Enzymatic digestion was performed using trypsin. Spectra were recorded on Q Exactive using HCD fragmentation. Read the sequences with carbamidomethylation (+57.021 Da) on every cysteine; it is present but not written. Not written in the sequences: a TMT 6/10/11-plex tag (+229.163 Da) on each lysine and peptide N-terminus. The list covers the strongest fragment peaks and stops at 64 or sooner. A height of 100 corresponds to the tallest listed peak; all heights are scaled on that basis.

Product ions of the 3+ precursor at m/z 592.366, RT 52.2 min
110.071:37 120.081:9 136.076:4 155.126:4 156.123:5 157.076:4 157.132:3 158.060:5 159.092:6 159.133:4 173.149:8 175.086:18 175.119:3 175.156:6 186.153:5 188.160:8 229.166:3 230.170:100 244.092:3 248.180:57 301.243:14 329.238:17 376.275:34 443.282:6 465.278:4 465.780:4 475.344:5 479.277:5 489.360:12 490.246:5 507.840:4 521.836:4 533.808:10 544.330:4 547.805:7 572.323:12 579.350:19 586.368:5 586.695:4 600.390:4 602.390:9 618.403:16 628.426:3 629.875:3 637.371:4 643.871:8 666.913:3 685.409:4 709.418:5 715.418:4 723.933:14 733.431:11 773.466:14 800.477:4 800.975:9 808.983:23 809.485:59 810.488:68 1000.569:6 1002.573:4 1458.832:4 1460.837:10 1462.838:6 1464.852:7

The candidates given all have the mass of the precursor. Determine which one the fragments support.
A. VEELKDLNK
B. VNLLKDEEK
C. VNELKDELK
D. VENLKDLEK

Pick C, VNELKDELK. The b and y ions that match come to 3 for A, 5 for B, 14 for C and 10 for D.

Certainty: 99%
Labelled peaks:
230.17  intact tag
301.24  a1
329.24  b1
376.28  y1
443.28  b2
489.36  y2
521.84  b5^2
544.33  a3
572.32  b3
579.35  b6^2
586.37  prec-H2O^3
586.70  prec-NH3^3
600.39  y3-H2O
602.39  y6^2
618.40  y3
643.87  b7^2
666.91  y7^2
685.41  b4
715.42  y4-H2O
723.93  y8^2
733.43  y4